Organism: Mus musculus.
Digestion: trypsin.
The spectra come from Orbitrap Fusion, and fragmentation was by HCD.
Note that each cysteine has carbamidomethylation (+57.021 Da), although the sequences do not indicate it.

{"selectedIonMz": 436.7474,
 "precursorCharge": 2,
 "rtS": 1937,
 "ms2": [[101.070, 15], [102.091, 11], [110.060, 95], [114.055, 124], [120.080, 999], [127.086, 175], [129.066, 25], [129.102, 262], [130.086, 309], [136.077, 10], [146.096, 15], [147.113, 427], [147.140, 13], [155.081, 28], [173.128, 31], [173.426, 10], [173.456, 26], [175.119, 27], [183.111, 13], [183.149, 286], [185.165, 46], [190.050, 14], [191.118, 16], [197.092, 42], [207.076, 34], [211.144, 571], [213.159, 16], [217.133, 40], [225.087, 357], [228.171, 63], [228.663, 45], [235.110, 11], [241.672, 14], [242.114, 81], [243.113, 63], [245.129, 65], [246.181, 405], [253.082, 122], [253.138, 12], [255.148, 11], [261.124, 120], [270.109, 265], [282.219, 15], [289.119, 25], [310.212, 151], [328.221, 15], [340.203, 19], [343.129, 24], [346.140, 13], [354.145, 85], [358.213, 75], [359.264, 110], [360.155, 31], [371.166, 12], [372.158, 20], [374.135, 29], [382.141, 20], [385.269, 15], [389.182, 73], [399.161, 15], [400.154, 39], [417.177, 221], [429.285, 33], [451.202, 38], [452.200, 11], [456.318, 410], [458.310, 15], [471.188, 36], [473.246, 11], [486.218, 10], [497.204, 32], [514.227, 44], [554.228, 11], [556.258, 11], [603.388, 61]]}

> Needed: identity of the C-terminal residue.
Lysine, K.

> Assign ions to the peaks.
147.113 is y1 +K, 246.181 is y2 +V, 359.264 is y3 +L, 456.318 is y4 +P, 228.663 is y4 2+, 603.388 is y5 +F, 155.081 is b1 +(+26)-Q, 270.109 is b2 +D, 417.177 is b3 +F, 514.227 is b4 +P, 129.102 is y1-H2O, 130.086 is y1-NH3, 228.171 is y2-H2O, 253.082 is b2-NH3, 399.161 is b3-H2O, 400.154 is b3-NH3, 497.204 is b4-NH3, 127.086 is a1, 242.114 is a2, 389.182 is a3, 183.149 is internal-PL-CO, 185.165 is internal-LV-CO, 211.144 is internal-PL, 213.159 is internal-LV, 217.133 is internal-FP-CO, 245.129 is internal-FP, 310.212 is internal-PLV, 358.213 is internal-FPL, 360.155 is internal-DFP, 101.070 is imm Q, 120.080 is imm F

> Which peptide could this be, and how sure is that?
(+26)-QDFPLVK (90%)

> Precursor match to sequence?
The m/z calculates to 436.7475, so the error is -0.1 ppm.